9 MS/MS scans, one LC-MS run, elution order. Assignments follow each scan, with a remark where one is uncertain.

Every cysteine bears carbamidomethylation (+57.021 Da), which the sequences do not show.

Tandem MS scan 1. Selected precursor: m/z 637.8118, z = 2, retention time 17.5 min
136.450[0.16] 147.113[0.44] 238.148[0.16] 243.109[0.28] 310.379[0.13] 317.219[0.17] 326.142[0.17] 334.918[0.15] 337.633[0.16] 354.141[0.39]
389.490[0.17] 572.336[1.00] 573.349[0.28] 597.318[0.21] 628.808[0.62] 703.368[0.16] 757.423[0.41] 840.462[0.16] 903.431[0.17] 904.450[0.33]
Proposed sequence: QGGQM[Oxidation]GQPASAVK (confidence 0.95)
Molecular formula: C51H87N17O19S | Protein's organism: Ramazzottius varieornatus | Measured neutral mass: 1273.609 Da
What each peak is: y1 (147.113) | b3 (243.109) | y3 (317.219) | b4-NH3 (354.141) | y6 (572.336) | prec-H2O^2 (628.808) | y8 (757.423) | y9-CH4SO (840.462) | y9 (904.450)

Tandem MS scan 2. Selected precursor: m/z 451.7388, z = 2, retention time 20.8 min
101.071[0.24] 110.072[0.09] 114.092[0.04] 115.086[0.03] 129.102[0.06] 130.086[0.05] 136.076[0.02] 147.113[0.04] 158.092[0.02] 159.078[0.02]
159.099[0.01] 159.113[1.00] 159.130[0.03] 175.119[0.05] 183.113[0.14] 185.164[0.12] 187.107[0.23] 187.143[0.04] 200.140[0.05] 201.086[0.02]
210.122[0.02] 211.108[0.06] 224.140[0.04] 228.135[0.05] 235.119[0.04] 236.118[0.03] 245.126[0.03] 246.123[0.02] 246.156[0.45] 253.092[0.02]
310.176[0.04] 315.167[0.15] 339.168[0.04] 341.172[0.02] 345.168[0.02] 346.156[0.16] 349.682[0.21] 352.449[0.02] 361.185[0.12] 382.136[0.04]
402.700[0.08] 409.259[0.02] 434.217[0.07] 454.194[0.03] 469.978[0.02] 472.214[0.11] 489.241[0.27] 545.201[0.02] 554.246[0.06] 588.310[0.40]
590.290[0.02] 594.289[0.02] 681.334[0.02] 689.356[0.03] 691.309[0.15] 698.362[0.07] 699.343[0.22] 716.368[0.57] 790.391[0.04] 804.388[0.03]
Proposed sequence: SVQVQDAR (confidence 0.98)
Molecular formula: C36H63N13O14 | Protein's organism: Ramazzottius varieornatus | Measured neutral mass: 901.463 Da
What each peak is: imm. Q (101.071) | y1-NH3 (158.092) | a2 (159.113) | y1 (175.119) | b2 (187.107) | internal VQ-CO (200.140) | internal VQ (228.135) | y4-H2O^2 (236.118) | y4^2 (245.126) | y2 (246.156) | b3 (315.167) | y6-H2O^2 (349.682) | y3 (361.185) | y4-NH3 (472.214) | y4 (489.241) | y5 (588.310) | y6-H2O (698.362) | y6-NH3 (699.343) | y6 (716.368)

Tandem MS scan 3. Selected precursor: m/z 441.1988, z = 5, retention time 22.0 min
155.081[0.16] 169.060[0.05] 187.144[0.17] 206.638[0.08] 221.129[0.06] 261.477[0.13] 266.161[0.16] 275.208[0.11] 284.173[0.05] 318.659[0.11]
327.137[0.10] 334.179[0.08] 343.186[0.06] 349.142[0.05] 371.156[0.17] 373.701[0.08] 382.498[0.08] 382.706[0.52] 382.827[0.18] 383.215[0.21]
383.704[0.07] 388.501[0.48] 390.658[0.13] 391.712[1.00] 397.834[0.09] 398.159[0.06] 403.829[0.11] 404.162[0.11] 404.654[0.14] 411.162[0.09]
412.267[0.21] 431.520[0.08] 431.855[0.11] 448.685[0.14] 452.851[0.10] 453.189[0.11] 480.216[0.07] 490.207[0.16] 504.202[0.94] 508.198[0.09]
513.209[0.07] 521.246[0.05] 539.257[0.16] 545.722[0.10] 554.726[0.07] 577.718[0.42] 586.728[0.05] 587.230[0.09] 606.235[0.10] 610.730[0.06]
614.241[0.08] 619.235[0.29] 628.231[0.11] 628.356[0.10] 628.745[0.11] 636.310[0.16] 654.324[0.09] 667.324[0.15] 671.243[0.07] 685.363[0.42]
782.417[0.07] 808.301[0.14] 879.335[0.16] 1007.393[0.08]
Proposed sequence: EGDSHYHAQM[Oxidation]TFPGTDHKK (confidence 0.90)
Molecular formula: C94H136N28O32S | Protein's organism: Ramazzottius varieornatus | Measured neutral mass: 2200.958 Da
What each peak is: internal PG (155.081) | b2-H2O (169.060) | y3^2 (206.638) | y7^3 (261.477) | internal HK (266.161) | y2 (275.208) | y6-H2O^2 (334.179) | y6^2 (343.186) | internal PGTD (371.156) | y7-H2O^2 (382.706) | y7^2 (391.712) | b7-H2O^2 (404.654) | internal GTDH (411.162) | y3 (412.267) | b9-H2O^2 (504.202) | b9^2 (513.209) | b10-H2O^2 (577.718) | b10^2 (586.728) | b11-NH3^2 (628.745) | internal PGTDHK (636.310) | b6-H2O (671.243) | y6 (685.363) | y7 (782.417) | b7-H2O (808.301) | b8-H2O (879.335) | b9-H2O (1007.393)

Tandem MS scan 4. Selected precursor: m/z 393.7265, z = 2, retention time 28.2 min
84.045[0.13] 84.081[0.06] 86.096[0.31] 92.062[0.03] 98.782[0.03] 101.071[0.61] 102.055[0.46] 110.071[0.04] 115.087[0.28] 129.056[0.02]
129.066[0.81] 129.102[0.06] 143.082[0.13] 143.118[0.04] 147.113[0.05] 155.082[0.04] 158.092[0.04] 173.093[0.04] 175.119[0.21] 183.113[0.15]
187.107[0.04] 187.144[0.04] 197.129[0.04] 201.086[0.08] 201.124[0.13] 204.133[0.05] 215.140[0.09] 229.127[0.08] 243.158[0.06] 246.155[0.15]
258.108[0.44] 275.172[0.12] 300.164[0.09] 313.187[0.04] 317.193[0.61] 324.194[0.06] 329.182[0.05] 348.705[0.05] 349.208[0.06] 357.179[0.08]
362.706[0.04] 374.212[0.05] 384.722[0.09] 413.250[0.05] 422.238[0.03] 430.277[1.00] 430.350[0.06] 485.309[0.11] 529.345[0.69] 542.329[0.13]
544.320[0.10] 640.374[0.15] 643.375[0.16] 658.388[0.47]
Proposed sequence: GAEVIAAR (confidence 0.98)
Molecular formula: C33H59N11O11 | Measured neutral mass: 785.438 Da
What each peak is: imm. E-H2O (84.045) | imm. L/I (86.096) | a2 (101.071) | imm. E (102.055) | internal AA-CO (115.087) | b2 (129.066) | internal AA (143.082) | y1-NH3 (158.092) | internal AE-CO (173.093) | y1 (175.119) | internal AE (201.086) | y2-NH3 (229.127) | y2 (246.155) | b3 (258.108) | y3-NH3 (300.164) | y3 (317.193) | a4 (329.182) | b4 (357.179) | prec-H2O^2 (384.722) | y4-NH3 (413.250) | y4 (430.277) | y5 (529.345) | y6-H2O (640.374) | y6 (658.388)

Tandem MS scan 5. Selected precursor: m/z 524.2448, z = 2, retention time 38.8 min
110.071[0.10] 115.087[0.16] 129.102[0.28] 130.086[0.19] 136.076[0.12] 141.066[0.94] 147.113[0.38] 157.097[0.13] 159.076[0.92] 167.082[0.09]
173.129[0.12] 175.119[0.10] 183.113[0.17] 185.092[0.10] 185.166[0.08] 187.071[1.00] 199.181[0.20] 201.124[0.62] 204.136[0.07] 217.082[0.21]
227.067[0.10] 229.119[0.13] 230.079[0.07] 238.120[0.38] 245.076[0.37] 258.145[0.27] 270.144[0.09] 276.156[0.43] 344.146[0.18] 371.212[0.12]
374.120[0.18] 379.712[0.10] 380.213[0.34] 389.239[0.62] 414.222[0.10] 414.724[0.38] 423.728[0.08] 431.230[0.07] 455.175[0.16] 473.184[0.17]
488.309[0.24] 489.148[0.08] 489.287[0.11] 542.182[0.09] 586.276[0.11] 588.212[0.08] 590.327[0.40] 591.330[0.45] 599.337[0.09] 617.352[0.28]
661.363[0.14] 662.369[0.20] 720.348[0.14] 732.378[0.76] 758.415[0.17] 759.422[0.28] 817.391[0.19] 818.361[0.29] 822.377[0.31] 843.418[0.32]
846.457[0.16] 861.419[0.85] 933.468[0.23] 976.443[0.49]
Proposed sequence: ADEDEVLEK (confidence 0.99)
Molecular formula: C43H70N10O20 | Protein's organism: Ramazzottius varieornatus | Measured neutral mass: 1046.475 Da
What each peak is: y1-H2O (129.102) | y1-NH3 (130.086) | y1 (147.113) | a2 (159.076) | b2 (187.071) | internal EV-CO (201.124) | internal DE-CO (217.082) | internal DE-H2O (227.067) | internal EV (229.119) | internal DE (245.076) | y2-H2O (258.145) | y2 (276.156) | internal DEV (344.146) | internal EDE (374.120) | y3 (389.239) | internal EDEV (473.184) | y4 (488.309) | internal DEDE (489.148) | y5-H2O (599.337) | y5 (617.352) | y6 (732.378) | y7-H2O (843.418) | y7 (861.419) | y8 (976.443)

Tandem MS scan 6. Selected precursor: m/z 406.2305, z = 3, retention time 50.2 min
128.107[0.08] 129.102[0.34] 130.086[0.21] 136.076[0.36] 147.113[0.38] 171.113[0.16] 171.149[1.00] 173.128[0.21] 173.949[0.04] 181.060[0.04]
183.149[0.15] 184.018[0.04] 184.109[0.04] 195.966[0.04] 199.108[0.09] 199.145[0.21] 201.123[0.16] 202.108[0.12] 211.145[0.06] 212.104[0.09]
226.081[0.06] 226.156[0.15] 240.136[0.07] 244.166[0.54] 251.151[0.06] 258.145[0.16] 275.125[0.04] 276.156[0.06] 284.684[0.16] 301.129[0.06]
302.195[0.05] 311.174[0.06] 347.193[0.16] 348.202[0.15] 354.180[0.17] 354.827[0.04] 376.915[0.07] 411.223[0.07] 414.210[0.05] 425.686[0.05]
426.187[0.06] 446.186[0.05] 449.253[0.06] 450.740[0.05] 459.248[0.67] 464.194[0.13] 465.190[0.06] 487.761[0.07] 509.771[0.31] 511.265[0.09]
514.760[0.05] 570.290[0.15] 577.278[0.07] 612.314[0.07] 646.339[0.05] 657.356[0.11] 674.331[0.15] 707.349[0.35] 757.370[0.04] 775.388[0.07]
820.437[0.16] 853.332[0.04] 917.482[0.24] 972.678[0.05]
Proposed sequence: VVTPLHYYPK (confidence 0.98)
Molecular formula: C60H89N13O14 | Protein's organism: Ramazzottius varieornatus | Measured neutral mass: 1215.670 Da
What each peak is: y1-H2O (129.102) | y1-NH3 (130.086) | imm. Y (136.076) | y1 (147.113) | internal TP-CO (171.113) | a2 (171.149) | internal VT-CO (173.128) | internal PL-CO (183.149) | internal TP (199.108) | b2 (199.145) | internal VT (201.123) | internal PL (211.145) | y2-H2O (226.156) | y2 (244.166) | internal LH (251.151) | internal HY (301.129) | internal PLH (348.202) | y5^2 (354.180) | internal TPLH (449.253) | y7-NH3^2 (450.740) | y7^2 (459.248) | internal HYY (464.194) | y8^2 (509.771) | internal PLHY (511.265) | y4 (570.290) | internal LHYY (577.278) | internal PLHYY (674.331) | y5 (707.349) | y6 (820.437) | y7 (917.482)

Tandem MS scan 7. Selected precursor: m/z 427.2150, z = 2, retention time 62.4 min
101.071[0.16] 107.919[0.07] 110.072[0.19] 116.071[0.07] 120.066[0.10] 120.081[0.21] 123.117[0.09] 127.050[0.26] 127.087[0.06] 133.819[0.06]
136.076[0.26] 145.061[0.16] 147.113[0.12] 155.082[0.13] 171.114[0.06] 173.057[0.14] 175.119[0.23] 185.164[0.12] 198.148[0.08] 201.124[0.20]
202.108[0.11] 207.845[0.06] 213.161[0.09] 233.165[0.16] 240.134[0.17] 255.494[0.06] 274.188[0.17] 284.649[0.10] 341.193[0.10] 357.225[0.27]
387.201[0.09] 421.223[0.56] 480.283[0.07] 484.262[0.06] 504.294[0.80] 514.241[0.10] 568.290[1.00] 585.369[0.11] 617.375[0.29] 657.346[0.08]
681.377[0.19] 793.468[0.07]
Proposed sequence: GDLFM[Oxidation]VR (confidence 0.80); alternatively none of these (confidence 0.20)
Measured neutral mass: 852.415 Da
What each peak is: imm. F (120.081) | a2 (145.061) | b2 (173.057) | y1 (175.119) | y2 (274.188) | y4^2 (284.649) | y5^2 (341.193) | y3-CH4SO (357.225) | y3 (421.223) | y4-CH4SO (504.294) | y4 (568.290) | y5-CH4SO (617.375) | y5 (681.377)

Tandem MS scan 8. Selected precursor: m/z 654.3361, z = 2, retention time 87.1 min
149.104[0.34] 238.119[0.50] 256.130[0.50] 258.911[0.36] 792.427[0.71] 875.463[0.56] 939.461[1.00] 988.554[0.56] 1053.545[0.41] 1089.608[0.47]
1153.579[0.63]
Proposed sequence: GPTLM[Oxidation]EDFILR (confidence 0.90)
Molecular formula: C58H94N14O18S | Protein's organism: Ramazzottius varieornatus | Measured neutral mass: 1306.658 Da
What each peak is: b3-H2O (238.119) | b3 (256.130) | y6 (792.427) | y7-CH4SO (875.463) | y7 (939.461) | y9 (1153.579)

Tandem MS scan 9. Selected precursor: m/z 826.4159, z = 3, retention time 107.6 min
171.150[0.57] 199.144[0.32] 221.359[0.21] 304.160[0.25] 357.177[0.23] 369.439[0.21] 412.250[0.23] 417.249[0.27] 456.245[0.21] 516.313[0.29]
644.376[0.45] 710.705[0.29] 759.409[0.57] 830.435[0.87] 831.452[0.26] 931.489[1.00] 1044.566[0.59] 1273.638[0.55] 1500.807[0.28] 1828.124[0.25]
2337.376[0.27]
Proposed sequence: none found
Measured neutral mass: 2476.226 Da

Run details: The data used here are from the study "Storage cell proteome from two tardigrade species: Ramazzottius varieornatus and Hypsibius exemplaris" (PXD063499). Species in the dataset: Ramazzottius varieornatus and Hypsibius exemplaris. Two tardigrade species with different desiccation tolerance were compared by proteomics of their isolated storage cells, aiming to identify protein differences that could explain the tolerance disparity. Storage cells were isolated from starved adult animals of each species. Sample conditions: material: storage cells; treatment: starved 48 h. Proteins were cut into peptides with trypsin. Measured on Orbitrap Exploris 480 (HCD).